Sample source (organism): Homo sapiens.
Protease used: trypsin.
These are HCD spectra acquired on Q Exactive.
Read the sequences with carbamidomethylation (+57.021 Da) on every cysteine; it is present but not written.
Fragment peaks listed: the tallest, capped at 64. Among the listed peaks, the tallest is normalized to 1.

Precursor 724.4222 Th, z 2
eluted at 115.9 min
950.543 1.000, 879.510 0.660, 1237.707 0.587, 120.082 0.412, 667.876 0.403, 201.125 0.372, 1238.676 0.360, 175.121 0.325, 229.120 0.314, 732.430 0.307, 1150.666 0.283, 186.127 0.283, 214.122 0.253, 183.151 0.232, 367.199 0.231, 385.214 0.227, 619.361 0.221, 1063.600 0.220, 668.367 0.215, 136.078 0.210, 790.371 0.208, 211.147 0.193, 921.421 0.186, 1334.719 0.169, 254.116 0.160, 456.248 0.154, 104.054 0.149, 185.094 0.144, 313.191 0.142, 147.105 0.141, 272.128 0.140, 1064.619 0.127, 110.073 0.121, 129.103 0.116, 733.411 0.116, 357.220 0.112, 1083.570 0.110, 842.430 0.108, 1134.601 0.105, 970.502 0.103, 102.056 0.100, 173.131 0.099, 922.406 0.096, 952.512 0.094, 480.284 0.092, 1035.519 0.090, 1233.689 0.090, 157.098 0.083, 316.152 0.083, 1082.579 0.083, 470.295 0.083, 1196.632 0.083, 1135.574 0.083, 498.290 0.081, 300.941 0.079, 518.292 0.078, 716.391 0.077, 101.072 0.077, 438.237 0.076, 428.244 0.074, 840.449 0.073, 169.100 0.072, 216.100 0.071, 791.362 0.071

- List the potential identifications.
  IPSSIAFLTTLER (0.99)

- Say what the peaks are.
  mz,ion
102.06,Imm-E
120.08,Imm-F
157.10,int PS-CO
173.13,int SI-CO
175.12,y1+
183.15,a2+
185.09,int PS
201.13,int SI
211.15,b2+
254.12,int PSS-H2O
272.13,int PSS
367.20,b4-H2O+
385.21,b4+
456.25,int PSSIA
480.28,b5-H2O+
498.29,b5+
518.29,y4+
619.36,y11++
667.88,y12++
716.39,b7+
732.43,y6+
879.51,y7+
950.54,y8+
1063.60,y9+
1150.67,y10+
1237.71,y11+
1334.72,y12+

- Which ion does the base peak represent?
  The m/z 950.543 peak is y8+, meaning the last 8 residues (AFLTTLER), charge 1+.

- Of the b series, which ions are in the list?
  b2, b4, b5 and b7.

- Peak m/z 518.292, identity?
  The peak at m/z 518.292 comes from y4+, that is, the last 4 residues (TLER), charge 1+.

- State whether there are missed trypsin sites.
  There are none.